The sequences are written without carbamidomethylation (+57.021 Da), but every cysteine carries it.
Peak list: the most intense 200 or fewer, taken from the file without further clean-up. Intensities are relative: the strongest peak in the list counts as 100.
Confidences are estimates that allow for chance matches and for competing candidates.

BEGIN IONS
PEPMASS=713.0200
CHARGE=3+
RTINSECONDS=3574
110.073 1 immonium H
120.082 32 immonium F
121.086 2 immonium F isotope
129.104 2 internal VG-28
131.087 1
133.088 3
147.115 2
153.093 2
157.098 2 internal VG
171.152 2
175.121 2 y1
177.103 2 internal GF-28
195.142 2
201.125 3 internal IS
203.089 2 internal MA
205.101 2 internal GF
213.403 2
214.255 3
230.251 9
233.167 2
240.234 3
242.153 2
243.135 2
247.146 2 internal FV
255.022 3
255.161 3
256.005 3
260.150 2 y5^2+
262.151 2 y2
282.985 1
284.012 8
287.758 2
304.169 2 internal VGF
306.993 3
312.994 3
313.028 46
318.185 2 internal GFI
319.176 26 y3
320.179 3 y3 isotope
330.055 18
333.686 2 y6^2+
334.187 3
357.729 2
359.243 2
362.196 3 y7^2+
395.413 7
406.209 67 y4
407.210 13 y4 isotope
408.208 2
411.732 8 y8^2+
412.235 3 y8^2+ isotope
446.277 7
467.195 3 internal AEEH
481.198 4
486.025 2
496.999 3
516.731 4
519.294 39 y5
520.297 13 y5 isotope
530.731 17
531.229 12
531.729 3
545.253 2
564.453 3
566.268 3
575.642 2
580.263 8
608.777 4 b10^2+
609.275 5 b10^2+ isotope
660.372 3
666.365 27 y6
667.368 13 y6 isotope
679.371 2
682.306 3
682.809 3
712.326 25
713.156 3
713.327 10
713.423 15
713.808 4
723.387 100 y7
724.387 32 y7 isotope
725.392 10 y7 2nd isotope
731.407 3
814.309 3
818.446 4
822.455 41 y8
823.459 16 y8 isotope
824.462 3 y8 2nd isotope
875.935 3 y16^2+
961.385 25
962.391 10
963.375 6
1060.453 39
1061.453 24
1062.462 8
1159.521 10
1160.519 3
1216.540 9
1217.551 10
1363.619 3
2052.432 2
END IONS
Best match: VRMAEEHSEFVVGFISGSR, probability 0.90
Mods: none; Formula: C93H145N27O29S; Backbone bonds with an ion: 10 of 18; Protein: Uridine 5'-monophosphate synthase (UMPS, P11172); Position in protein: 387-405; Protein's organism: Homo sapiens

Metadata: The sample was taken from Homo sapiens. Fragmentation by HCD.